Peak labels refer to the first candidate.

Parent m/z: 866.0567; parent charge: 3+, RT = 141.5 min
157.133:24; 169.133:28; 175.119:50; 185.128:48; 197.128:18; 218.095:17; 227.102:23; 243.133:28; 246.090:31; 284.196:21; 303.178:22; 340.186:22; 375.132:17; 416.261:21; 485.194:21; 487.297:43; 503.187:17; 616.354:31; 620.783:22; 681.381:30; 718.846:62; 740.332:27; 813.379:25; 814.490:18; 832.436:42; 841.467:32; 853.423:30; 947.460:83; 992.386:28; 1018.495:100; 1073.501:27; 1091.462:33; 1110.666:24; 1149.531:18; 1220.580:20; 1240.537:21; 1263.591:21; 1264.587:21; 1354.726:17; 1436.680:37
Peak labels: 175.119 is y1, 284.196 is AVL internal, 303.178 is y2, 375.132 is ENM internal, 416.261 is y3, 485.194 is PSGQD internal, 487.297 is y4, 832.436 is y7, 947.460 is y8, 992.386 is b10, 1018.495 is y9, 1091.462 is b11, 1149.531 is y10, 1263.591 is y11, 1264.587 is y11 iso1
Possible sequences:
* YDPSGQDTGAVLENMADCLEALQR (prob. 0.90)
Modified residues: none
Molecular formula: C107H170N30O41S2
Theoretical neutral mass: 2595.1581 Da
Mass error: -3.8 ppm
Intensity explained: 44%
From protein: Oxidoreductase, aldo/keto reductase family (SPO1433, Q5LTI1)
Location: 146-169
Organism: Ruegeria pomeroyi
Precursor neutral mass: 2595.148 Da
Order taken from the database: Y1-A10, L12-E13, C18-E20

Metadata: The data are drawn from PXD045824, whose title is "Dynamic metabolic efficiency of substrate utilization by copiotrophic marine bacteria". Species listed for the study: Alteromonas macleodii and Ruegeria pomeroyi DSS-3. Proteins were subjected to digestion with trypsin. The instrument in this experiment was Orbitrap Fusion.